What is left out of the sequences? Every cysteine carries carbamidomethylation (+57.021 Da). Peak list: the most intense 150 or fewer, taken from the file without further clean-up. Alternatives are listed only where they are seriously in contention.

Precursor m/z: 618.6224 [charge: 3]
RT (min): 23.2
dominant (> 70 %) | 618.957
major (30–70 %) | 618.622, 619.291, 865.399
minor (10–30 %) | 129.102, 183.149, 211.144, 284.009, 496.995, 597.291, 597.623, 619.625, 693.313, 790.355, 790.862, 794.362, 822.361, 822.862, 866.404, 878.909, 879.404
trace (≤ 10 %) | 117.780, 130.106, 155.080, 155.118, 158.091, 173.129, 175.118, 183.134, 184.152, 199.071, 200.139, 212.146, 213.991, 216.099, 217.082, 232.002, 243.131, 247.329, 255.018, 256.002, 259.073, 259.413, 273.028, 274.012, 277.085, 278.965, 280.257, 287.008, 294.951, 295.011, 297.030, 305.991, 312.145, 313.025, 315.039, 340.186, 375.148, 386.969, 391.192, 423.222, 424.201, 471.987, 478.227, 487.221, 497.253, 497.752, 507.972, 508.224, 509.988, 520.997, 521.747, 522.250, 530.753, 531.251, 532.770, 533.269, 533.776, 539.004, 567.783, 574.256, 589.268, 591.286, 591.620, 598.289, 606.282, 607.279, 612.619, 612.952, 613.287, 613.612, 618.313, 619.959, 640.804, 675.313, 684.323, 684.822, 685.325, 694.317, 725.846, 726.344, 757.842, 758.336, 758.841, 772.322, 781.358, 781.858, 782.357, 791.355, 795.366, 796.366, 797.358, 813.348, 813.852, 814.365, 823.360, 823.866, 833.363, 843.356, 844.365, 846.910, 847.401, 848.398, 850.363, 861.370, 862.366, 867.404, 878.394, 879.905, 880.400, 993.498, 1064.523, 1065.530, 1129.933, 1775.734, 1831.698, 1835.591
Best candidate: PLEM[Oxidation]SSEAKATSQSSER
Reliability: 99%
Next best: none in contention
Molecular formula: C73H124N22O32S; Bonds covered: 15 of 16; Protein: StAR-related lipid transfer protein 7, mitochondrial (STARD7, Q9NQZ5); Organism: Homo sapiens; Observed mass: 1852.845 Da
Peak assignments: 175.12 y1, 391.19 y3, 478.23 y4, 606.28 y5, 693.31 y6, 794.36 y7, 865.40 y8, 993.50 y9, 497.25 y9++, 1064.52 y10, 532.77 y10++, 597.29 y11++, 640.80 y12++, 684.32 y13++, 757.84 y14++, 822.36 y15++, 878.91 y16++, 211.14 b2, 340.19 b3, 487.22 b4, 574.26 b5, 861.37 b8, 530.75 b10++, 158.09 y1-NH3, 589.27 y5-NH3, 675.31 y6-H2O, 847.40 y8-H2O, 424.20 y8-H2O++, 725.85 y14-CH4SO++, 813.35 y15-H2O++, 846.91 y16-CH4SO++, 423.22 b4-CH4SO, 772.32 b7-H2O, 843.36 b8-H2O, 521.75 b10-H2O++, 183.15 a2, 612.62 precursor-H2O+++, 618.62 precursor+++, 199.07 int SE-H2O, 200.14 int AK, 216.10 int SQ, 217.08 int SE, 259.07 int EM[Oxidation]-H2O, 277.09 int EM[Oxidation], 375.15 int SSEA, 184.15 a2 isotope, 212.15 b2 isotope, 497.75 y9++ isotope, 522.25 b10-H2O++ isotope, 531.25 b10++ isotope, 533.27 y10++ isotope, 533.78 y10++ 2nd isotope, 612.95 precursor-H2O+++ isotope, 613.29 precursor-H2O+++ 2nd isotope, 618.96 precursor+++ isotope, 619.29 precursor+++ 2nd isotope, 619.63 precursor+++ 3rd isotope, 684.82 y13++ isotope, 685.33 y13++ 2nd isotope, 694.32 y6 isotope, 726.34 y14-CH4SO++ isotope, 795.37 y7 isotope, 796.37 y7 2nd isotope, 813.85 y15-H2O++ isotope, 822.86 y15++ isotope, 823.36 y15++ 2nd isotope, 823.87 y15++ 3rd isotope, 848.40 y8-H2O isotope, 862.37 b8 isotope, 866.40 y8 isotope, 867.40 y8 2nd isotope, 879.40 y16++ isotope, 879.91 y16++ 2nd isotope, 880.40 y16++ 3rd isotope, 1065.53 y10 isotope

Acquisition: The sample comes from Homo sapiens. Digest: trypsin. The experiment used HCD for fragmentation.